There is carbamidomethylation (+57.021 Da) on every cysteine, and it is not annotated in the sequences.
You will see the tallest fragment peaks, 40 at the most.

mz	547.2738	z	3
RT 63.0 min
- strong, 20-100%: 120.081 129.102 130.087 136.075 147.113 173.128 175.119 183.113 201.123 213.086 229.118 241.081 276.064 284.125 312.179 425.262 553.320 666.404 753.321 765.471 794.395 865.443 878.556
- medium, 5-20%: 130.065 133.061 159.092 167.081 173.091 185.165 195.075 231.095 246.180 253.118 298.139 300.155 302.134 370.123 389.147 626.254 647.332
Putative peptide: EEEVDCLVLQLHR
Confidence: 99%
Modified residues: only the fixed ones
Theoretical neutral mass: 1638.8036 Da
Precursor error: -2.4 ppm
Matched intensity: 33%
Cleavages seen: 7 of 12
Source protein: MIF4G domain-containing protein (Mif4gd, Q3UBZ5)
Organism: Mus musculus
Identified fragments: y5 (666.404) | y1 (175.119) | y6 (765.471) | b2-H2O (241.081) | y4 (553.320) | y3 (425.262) | y7 (878.556) | y2 (312.179) | internal DCL (389.147) | a2 (231.095) | b3-H2O (370.123)

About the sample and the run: Biological source: Mus musculus. Conditions of this sample: material: male germ cells; time: round spermatids; fraction: fraction 1. Digestion of the proteins employed trypsin. For these measurements the instrument was Q Exactive HF and fragmentation was done by HCD.